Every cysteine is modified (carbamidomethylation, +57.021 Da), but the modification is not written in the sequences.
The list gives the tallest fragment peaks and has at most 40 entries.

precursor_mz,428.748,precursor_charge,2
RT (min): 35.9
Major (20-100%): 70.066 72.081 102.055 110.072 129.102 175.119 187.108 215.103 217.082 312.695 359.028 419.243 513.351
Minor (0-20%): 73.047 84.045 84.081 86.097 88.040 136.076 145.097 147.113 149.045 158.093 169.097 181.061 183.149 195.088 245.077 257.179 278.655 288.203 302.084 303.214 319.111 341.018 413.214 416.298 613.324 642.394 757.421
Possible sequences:
1. VDEPLKR, probability 99%
Mods: none | Calculated mass: 855.4814 Da | Cleavages seen: 6 of 6 | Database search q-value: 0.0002 | Order not shown by the fragments: none
Peak identities:
  70.066 immonium P
  72.081 immonium V
  84.045 immonium E-H2O
  84.081 immonium K-NH3
  86.097 immonium L/I
  88.040 immonium D
  102.055 immonium E
  158.093 y(1)-NH3
  175.119 y(1)
  187.108 a(2)
  215.103 b(2)
  217.082 int(DE-CO)
  245.077 int(DE)
  257.179 y(4)^2
  303.214 y(2)
  312.695 y(5)-H2O^2
  416.298 y(3)
  513.351 y(4)
  642.394 y(5)
  757.421 y(6)

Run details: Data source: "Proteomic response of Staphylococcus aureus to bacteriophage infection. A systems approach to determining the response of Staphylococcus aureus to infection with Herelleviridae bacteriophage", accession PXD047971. The biological source of the sample is Staphylococcus aureus. Sample conditions: strain: SA191REV (sequence type 239); material: cells; medium: LB. Proteolysis was carried out with trypsin. Instrument for these spectra: Q Exactive HF.